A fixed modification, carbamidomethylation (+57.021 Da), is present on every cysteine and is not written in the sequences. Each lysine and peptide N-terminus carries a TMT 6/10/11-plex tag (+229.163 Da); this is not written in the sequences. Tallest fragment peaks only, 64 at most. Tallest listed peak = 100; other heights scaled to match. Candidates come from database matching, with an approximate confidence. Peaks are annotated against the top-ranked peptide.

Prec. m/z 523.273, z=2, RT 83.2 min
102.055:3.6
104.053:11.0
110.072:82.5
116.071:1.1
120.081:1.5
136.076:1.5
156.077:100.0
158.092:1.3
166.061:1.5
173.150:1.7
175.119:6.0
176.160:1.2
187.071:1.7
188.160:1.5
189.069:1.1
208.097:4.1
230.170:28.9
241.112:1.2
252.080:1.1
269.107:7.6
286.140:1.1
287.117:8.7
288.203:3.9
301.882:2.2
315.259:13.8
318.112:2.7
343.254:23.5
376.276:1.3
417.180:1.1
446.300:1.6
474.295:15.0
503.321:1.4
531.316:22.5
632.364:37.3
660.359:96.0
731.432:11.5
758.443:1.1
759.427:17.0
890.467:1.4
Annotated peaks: [(156.077, "y1 +H"), (287.117, "y2 +M"), (343.254, "b1 +I"), (474.295, "b2 +M"), (531.316, "b3 +G"), (660.359, "b4 +E"), (759.427, "b5 +V"), (890.467, "b6 +M"), (269.107, "y2-H2O"), (315.259, "a1"), (446.300, "a2"), (503.321, "a3"), (632.364, "a4"), (731.432, "a5"), (187.071, "internal GE"), (189.069, "internal MG"), (286.140, "internal GEV"), (318.112, "internal MGE"), (417.180, "internal MGEV"), (102.055, "immonium E"), (104.053, "immonium M"), (110.072, "immonium H"), (230.170, "tag ion")]
Sequence: IMGEVMH
How sure: 0.98
Runners-up: n/a
PTMs: only the fixed ones
Monoisotopic mass: 1044.5299 Da
Bonds covered: 6 of 6
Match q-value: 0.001
Species: Mus musculus
Precursor neutral mass: 1044.531 Da

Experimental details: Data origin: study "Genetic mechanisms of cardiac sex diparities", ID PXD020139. Material from Mus musculus was analysed. The sample: material: heart; mixed conditions: sexes and strains or genotypes in one TMT set; fraction: 3. enzyme=trypsin. MS instrument: Q Exactive HF | fragmentation: HCD.